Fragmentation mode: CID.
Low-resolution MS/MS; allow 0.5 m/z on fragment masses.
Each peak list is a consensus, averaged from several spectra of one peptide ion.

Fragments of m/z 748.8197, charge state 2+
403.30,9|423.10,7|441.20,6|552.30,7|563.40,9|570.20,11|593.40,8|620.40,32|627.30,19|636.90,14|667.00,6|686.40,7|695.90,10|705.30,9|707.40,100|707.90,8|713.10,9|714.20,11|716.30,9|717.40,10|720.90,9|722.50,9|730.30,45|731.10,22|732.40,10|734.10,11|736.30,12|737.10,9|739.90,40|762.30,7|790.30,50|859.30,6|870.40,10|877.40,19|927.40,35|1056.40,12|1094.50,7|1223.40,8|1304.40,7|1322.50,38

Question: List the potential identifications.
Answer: E(-18.01)LSEEGYSGC(+57.02)EVR 0.99

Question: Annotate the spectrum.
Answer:
y3 403.30
y4 563.40
y5 620.40
y6 707.40
y7 870.40
y8 927.40
y9 1056.40
y10++ 593.40
y11++ 636.90
b4 441.20
b5 570.20
b6 627.30
b7 790.30
b8 877.40
b10 1094.50
b11 1223.40
b12 1322.50
b4-H2O 423.10
b5-H2O 552.30
b8-H2O 859.30
b12-H2O 1304.40
a7 762.30
precursor-H2O++ 739.90